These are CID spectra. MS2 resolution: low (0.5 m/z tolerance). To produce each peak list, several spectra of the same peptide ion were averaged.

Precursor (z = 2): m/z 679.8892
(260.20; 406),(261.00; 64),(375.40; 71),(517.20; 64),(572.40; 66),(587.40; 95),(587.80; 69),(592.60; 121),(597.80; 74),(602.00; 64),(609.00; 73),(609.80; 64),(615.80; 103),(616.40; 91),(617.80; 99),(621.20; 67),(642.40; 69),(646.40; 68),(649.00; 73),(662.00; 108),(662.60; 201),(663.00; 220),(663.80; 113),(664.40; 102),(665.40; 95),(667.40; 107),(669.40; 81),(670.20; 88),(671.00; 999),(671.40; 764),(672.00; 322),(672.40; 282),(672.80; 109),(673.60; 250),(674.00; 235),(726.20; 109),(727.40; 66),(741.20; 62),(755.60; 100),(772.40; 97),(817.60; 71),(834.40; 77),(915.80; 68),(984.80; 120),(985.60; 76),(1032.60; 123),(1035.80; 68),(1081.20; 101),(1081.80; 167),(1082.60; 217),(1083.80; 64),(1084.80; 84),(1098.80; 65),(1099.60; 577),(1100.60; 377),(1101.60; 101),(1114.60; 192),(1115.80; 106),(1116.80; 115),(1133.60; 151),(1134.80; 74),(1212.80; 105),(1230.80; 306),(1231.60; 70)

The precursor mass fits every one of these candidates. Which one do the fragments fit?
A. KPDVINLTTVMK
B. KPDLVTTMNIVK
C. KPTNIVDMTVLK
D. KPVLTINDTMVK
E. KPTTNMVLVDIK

E, peptide KPTTNMVLVDIK. Matched b and y ions stand at 6 for A, 5 for B, 8 for C, 4 for D and 14 for E.

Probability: 99%
Assignments: 260.20 = y2+; 375.40 = y3+; 587.40 = y5+; 615.80 = y11++; 669.40 = y6-NH3+; 671.00 = prec-H2O++; 772.40 = b7+; 817.60 = y7+; 1032.60 = y9+; 1082.60 = b10-NH3+; 1099.60 = b10+; 1100.60 = b10+ iso1; 1133.60 = y10+; 1230.80 = y11+